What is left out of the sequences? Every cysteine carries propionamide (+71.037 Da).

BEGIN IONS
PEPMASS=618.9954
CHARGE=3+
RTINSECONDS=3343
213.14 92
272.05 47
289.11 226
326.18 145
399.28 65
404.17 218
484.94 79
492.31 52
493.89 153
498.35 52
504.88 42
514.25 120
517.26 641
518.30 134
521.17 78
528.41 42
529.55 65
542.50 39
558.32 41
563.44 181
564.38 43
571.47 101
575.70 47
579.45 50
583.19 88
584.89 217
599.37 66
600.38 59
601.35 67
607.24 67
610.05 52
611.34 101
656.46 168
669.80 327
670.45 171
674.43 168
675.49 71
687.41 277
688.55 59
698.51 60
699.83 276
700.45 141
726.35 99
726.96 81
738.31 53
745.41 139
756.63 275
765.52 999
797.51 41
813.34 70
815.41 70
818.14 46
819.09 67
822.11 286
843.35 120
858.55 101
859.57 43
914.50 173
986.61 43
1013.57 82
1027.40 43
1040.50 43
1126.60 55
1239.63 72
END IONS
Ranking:
1. IVLPGMSVDQQAVIDNR: 0.99
PTMs: none
Calculated monoisotopic mass: 1853.9669 Da
Mass error: -1.4 ppm
Share of listed intensity explained: 51%
Residues whose order the peaks leave open: I1-V2, P4-M6, V8-Q10, N16-R17
Matched peaks: 289.11 (y2) | 404.17 (y3) | 517.26 (y4) | 687.41 (y6) | 815.41 (y7) | 579.45 (y10++) | 765.52 (y14++) | 822.11 (y15++) | 213.14 (b2) | 326.18 (b3) | 611.34 (b6) | 698.51 (b7) | 1040.50 (b10) | 584.89 (b11++) | 1239.63 (b12) | 669.80 (b13++) | 726.35 (b14++) | 272.05 (y2-NH3) | 599.37 (y5-NH3) | 518.30 (y4 iso1)

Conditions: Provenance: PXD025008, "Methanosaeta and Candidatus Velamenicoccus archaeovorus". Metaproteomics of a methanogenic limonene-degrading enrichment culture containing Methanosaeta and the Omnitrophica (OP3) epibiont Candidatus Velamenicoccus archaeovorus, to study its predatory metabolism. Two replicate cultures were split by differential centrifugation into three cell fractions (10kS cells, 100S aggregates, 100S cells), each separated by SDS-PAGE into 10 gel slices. enzyme=trypsin. Note that the data were acquired on LTQ Orbitrap Velos with CID fragmentation. Expect fragment mass errors of up to 0.5 m/z.